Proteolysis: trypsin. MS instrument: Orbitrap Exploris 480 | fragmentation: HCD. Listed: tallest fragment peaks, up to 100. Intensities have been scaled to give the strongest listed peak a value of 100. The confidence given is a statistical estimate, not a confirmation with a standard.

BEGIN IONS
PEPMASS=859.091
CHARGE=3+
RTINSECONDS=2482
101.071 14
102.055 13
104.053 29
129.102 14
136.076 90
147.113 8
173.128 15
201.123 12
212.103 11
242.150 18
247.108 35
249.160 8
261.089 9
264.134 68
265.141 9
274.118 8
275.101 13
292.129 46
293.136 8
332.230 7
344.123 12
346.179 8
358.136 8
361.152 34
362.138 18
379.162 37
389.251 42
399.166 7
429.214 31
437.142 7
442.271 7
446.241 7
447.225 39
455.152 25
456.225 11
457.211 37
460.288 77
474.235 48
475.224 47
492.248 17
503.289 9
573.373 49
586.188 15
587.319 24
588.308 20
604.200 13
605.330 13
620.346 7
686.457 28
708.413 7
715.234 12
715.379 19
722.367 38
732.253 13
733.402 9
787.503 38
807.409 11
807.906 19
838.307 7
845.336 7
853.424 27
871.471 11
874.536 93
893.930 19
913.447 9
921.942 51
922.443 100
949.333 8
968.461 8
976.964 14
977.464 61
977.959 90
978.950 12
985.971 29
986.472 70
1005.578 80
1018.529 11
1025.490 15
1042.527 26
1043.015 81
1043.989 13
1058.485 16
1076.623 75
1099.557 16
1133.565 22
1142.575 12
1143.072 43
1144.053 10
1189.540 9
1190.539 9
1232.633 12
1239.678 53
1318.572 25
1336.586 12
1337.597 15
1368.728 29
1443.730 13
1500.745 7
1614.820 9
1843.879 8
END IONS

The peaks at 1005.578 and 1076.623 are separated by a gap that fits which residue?
Observed 71.045, residue mass 71.037, matched to alanine (A).

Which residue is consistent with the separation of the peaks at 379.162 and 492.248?
A difference of 113.086 is observed; it matches leucine or isoleucine (L/I), residue mass 113.084.

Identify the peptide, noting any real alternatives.
QYSIIQGGDGGMEYAMSTLIAGGKK [0.99]

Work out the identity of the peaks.
101.071	a1
102.055	imm. E
104.053	imm. M
129.102	y1-H2O
136.076	imm. Y
147.113	y1
173.128	internal SI-CO
201.123	internal SI
242.150	internal IQ
261.089	internal ME
264.134	a2
274.118	b2-H2O
275.101	b2-NH3
292.129	b2
332.230	y3
358.136	internal QGGD
361.152	b3-H2O
362.138	b3-NH3
379.162	b3
389.251	y4
460.288	y5
474.235	b4-H2O
475.224	b4-NH3
492.248	b4
503.289	y10^2+
573.373	y6
587.319	b5-H2O
588.308	b5-NH3
605.330	b5
620.346	y12^2+
686.457	y7
715.379	b6-H2O
787.503	y8
807.409	y16^2+
807.906	y16^2+ 13C
853.424	parent-NH3^3+
874.536	y9
921.942	y19^2+
922.443	y19^2+ 13C
976.964	y20-H2O^2+
977.464	y20-NH3^2+
977.959	y20-NH3^2+ 13C
985.971	y20^2+
1005.578	y10
1058.485	b11-H2O
1076.623	y11
1133.565	y23-H2O^2+
1142.575	y23^2+
1189.540	b12-H2O
1190.539	b12-H2O 13C
1239.678	y12
1318.572	b13-H2O
1336.586	b13
1337.597	b13 13C
1368.728	y13

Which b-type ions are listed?
b2, b3, b4, b5 and b13.